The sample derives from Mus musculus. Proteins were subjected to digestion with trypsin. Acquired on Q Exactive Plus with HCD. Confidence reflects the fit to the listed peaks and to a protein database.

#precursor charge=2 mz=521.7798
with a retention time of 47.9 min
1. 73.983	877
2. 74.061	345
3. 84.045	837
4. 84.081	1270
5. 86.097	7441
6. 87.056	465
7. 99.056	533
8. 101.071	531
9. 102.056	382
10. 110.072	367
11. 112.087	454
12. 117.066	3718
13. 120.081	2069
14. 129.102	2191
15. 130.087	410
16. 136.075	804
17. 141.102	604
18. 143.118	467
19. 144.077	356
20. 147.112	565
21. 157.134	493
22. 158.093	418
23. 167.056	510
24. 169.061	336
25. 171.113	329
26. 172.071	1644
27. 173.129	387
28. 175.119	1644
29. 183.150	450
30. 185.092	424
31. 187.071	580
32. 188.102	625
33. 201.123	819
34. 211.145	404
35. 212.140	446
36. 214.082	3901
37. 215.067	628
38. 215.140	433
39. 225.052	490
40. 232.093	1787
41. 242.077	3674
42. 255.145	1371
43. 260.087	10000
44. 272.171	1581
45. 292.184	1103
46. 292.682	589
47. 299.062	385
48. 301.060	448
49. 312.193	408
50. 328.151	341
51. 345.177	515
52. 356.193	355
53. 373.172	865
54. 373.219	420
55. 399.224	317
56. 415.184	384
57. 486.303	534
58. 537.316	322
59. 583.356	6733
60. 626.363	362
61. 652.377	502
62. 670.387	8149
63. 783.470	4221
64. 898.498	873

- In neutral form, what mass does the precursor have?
  Applying (m/z − 1.00728) × 2 yields 1041.545 Da.

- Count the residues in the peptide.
  It has 9 residues.

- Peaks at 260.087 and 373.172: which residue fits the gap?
  The step is 113.085; leucine or isoleucine (L/I) has residue mass 113.084 and matches it.

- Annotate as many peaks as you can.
  175.119: y(1) +R | 272.171: y(2) +P | 373.219: y(3) +T | 486.303: y(4) +L | 583.356: y(5) +P | 292.184: y(5)²⁺ | 670.387: y(6) +S | 783.470: y(7) +I | 898.498: y(8) +D | 260.087: b(2) +[Carbamidomethyl]-SD | 373.172: b(3) +I | 158.093: y(1)-NH3 | 255.145: y(2)-NH3 | 356.193: y(3)-NH3 | 652.377: y(6)-H2O | 242.077: b(2)-H2O | 117.066: a(1) | 232.093: a(2) | 345.177: a(3) | 173.129: internal IS-CO | 183.150: internal PL-CO | 185.092: internal SP | 201.123: internal IS | 211.145: internal PL | 215.140: internal LT | 312.193: internal PLT | 399.224: internal SPLT | 74.061: T immonium | 86.097: L/I immonium | 112.087: R-NH3 immonium

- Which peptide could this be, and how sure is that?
  [Carbamidomethyl]-SDISPLTPR 0.85

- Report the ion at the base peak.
  The peak at m/z 260.087 is assigned to b(2), which represents the first 2 residues (SD), charge 1+.

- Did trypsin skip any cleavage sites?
  Missed sites: 0.